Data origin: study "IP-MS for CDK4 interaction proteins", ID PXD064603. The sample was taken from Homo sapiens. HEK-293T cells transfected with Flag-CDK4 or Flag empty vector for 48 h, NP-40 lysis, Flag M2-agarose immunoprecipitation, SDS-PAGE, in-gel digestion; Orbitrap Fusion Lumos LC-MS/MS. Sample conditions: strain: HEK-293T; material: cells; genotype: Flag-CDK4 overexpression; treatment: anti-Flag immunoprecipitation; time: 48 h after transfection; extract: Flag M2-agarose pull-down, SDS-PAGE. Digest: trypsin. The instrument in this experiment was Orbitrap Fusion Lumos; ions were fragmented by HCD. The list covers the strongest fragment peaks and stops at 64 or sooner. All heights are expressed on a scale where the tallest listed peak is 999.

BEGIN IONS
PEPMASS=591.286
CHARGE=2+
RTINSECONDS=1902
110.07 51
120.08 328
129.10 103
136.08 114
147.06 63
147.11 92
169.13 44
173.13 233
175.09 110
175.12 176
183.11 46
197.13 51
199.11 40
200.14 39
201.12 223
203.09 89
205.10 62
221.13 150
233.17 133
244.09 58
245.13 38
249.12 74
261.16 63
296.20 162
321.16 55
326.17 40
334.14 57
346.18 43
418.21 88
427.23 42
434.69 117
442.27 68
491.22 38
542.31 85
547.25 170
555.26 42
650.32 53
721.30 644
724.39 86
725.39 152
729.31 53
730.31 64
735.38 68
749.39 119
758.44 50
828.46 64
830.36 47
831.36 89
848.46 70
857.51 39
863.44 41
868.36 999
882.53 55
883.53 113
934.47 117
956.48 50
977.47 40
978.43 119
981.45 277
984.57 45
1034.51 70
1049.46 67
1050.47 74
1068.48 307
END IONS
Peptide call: LSIFC[Propionamide]EQDR 90%
Chemical formula: C50H80N14O17S
Intensity explained: 56%
Bonds covered: 7 of 8
Source protein: Pleckstrin homology domain-containing family A member 7 (PLEKHA7, Q6IQ23)
Protein positions: 695-703
Organism: Homo sapiens
Observed mass: 1180.557 Da
Annotation:
868.36,y6
721.30,y5
120.08,imm. F
1068.48,y8
981.45,y7
173.13,a2
201.12,b2
175.12,y1
547.25,y4
296.20,b3-H2O
233.17,internal-IF-CO
434.69,y6^2
418.21,y3
1050.47,y8-H2O
261.16,internal-IF
244.09,internal-QD
183.11,b2-H2O
491.22,y7^2